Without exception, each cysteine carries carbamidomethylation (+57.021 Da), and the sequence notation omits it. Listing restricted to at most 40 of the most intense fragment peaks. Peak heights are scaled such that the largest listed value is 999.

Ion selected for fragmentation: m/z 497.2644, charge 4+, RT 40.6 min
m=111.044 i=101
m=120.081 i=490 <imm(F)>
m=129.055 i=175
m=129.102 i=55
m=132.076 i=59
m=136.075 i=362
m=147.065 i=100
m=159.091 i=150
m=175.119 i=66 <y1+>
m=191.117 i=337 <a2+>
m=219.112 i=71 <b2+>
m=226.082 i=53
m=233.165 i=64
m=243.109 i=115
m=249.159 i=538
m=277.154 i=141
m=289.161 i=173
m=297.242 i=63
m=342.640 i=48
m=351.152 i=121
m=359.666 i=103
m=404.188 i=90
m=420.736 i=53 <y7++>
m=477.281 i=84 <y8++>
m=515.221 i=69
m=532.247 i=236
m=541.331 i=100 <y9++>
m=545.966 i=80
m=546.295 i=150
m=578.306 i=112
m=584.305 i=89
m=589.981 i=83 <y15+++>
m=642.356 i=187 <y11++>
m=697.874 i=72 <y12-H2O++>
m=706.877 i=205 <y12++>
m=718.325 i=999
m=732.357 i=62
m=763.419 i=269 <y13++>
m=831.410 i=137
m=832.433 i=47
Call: AFNQLESDKLSPDRPIR
P(correct): 99%
Other candidates: none close
Molecular formula: C86H140N26O28 | Error: -2.3 ppm | Explained intensity: 31% | Bond coverage: 8 of 16 | Source protein: Polypeptide N-acetylgalactosaminyltransferase 16 (GALNT16, Q8N428) | Protein positions: 90-106 | Neutral mass: 1985.028 Da | Residues the ladder does not order: A1-F2, N3-Q4, S7-D8, S11-I16

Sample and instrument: The sample derives from Homo sapiens. Peptide fragmentation: HCD.